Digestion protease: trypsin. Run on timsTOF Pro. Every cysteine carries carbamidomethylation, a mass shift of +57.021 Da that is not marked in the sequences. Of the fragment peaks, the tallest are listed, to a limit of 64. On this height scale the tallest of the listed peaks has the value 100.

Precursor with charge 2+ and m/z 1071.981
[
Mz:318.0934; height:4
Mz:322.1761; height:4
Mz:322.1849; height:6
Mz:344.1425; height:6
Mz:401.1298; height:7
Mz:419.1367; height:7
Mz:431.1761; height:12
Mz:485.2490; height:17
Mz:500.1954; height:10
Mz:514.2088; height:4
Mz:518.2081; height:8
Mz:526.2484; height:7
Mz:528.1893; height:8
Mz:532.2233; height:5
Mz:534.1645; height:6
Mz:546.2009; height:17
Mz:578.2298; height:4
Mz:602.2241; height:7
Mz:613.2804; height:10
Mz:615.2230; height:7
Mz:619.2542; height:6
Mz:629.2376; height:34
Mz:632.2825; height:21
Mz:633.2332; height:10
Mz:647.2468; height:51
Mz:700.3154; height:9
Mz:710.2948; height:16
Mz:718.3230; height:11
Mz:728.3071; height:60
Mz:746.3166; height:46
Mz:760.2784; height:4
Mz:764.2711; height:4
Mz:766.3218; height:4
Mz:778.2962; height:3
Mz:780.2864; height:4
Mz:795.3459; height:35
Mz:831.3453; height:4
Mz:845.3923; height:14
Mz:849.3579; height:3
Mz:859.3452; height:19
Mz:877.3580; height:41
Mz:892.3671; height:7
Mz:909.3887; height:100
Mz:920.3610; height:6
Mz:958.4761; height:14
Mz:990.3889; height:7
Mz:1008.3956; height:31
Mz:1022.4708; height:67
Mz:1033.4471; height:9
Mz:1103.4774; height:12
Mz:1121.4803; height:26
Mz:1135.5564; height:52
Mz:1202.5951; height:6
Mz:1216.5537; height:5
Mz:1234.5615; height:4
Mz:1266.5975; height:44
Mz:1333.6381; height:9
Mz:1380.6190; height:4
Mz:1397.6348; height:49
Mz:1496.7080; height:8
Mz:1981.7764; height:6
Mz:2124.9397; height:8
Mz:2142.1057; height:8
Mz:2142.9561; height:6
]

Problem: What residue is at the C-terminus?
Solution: Arginine, symbol R.

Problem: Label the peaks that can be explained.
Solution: int. DSD at 318.0934 | y(2) at 322.1849 | b(3) at 344.1425 | int. DSDT at 419.1367 | b(4) at 431.1761 | y(3) at 485.2490 | a(5) at 518.2081 | b(5)-H2O at 528.1893 | b(5) at 546.2009 | a(6) at 619.2542 | b(6)-H2O at 629.2376 | y(4) at 632.2825 | b(6) at 647.2468 | a(7) at 718.3230 | b(7)-H2O at 728.3071 | b(7) at 746.3166 | y(5) at 795.3459 | y(6)-CH4SO at 845.3923 | a(8) at 849.3579 | b(8)-H2O at 859.3452 | b(8) at 877.3580 | y(6)-NH3 at 892.3671 | y(6) at 909.3887 | y(7)-CH4SO at 958.4761 | b(9)-H2O at 990.3889 | b(9) at 1008.3956 | y(7) at 1022.4708 | b(10)-H2O at 1103.4774 | b(10) at 1121.4803 | y(8) at 1135.5564 | y(9)-CH4SO at 1202.5951 | b(11)-H2O at 1216.5537 | b(11) at 1234.5615 | y(9) at 1266.5975 | y(10)-CH4SO at 1333.6381 | y(10)-NH3 at 1380.6190 | y(10) at 1397.6348 | y(11) at 1496.7080 | prec at 2142.9561

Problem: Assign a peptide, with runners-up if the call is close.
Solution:
1) DLDSDTVMMLINYM[+15.9949]YFR (prob. 0.99)